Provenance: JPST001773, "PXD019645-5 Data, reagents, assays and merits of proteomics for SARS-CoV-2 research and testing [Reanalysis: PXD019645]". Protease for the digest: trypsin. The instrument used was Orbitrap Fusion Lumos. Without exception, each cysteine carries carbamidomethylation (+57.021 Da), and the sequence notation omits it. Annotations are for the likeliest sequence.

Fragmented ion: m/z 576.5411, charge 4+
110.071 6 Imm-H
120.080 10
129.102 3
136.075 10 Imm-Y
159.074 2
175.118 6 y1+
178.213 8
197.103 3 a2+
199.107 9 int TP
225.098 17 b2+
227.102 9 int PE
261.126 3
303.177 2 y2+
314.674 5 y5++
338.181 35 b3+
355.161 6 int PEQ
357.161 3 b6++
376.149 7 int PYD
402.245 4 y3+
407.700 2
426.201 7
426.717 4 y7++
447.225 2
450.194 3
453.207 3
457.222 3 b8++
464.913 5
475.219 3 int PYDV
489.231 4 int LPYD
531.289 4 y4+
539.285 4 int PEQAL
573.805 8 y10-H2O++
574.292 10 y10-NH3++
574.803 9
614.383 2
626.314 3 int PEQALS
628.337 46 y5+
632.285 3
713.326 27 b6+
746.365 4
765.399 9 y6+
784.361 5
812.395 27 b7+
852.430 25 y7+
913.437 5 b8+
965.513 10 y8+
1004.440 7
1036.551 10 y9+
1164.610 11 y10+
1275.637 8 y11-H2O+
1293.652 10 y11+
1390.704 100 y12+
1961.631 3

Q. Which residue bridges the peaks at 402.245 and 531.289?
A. Delta = 129.044; match: glutamate (E) (residue mass 129.043).

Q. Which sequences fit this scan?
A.
  SHLPYDVTPEQALSHPEVQR	0.99

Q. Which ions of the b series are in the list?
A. b2, b3, b6, b7 and b8.

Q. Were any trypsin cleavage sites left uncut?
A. None were missed.